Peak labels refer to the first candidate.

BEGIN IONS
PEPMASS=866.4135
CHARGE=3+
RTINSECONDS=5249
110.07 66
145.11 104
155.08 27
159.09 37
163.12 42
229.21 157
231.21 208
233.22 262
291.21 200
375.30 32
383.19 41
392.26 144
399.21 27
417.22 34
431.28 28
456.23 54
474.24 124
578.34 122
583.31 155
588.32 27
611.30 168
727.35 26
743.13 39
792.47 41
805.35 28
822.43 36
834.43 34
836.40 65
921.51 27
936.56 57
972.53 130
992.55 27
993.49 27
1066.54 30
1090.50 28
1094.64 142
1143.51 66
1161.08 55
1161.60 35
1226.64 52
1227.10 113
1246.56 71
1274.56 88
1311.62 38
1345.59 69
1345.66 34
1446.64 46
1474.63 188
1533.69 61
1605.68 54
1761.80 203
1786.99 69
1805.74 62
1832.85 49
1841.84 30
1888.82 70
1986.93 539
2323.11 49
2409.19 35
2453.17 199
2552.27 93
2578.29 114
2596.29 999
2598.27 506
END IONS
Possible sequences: none found

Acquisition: The sample was sourced from Neisseria gonorrhoeae. The sample: material: cells; medium: GC agar; time: 20 h growth; extract: whole-cell lysate, tryptic peptides; itraq channels: reference strain ATCC 49226 (114) and three cephalosporin-resistant clinical isolates (115, 116, 117). Proteolysis was carried out with trypsin. Note that the instrument was Q Exactive.